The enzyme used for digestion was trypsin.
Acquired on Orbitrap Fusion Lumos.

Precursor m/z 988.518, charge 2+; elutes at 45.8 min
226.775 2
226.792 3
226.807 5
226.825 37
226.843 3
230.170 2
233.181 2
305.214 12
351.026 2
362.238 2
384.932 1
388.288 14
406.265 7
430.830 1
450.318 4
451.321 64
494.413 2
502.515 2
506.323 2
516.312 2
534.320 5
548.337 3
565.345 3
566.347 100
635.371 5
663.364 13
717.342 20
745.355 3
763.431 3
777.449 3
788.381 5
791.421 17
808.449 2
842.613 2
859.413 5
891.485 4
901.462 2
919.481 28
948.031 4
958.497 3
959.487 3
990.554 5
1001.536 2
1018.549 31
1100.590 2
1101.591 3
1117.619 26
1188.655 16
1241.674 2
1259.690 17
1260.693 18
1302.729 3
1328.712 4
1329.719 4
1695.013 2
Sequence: (+304.21)-TQEQQVVAAC(+47.98)DK(+304.21) [0.90]
PTMs: a TMTpro tag on the N-terminus, trioxidation on C10 and a TMTpro tag on K12
Monoisotopic mass: 1975.0178 Da
Bonds covered: 11 of 11
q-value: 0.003
Peaks accounted for:
- 451.321: y1
- 566.347: y2
- 717.342: y3
- 788.381: y4
- 859.413: y5
- 406.265: b1
- 534.320: b2
- 663.364: b3
- 791.421: b4
- 919.481: b5
- 1018.549: b6
- 1117.619: b7
- 1188.655: b8
- 1259.690: b9
- 548.337: y2-H2O
- 516.312: b2-H2O
- 901.462: b5-H2O
- 1100.590: b7-NH3
- 1241.674: b9-H2O
- 506.323: a2
- 635.371: a3
- 763.431: a4
- 891.485: a5
- 990.554: a6
- 305.214: intact tag
- 1260.693: b9 13C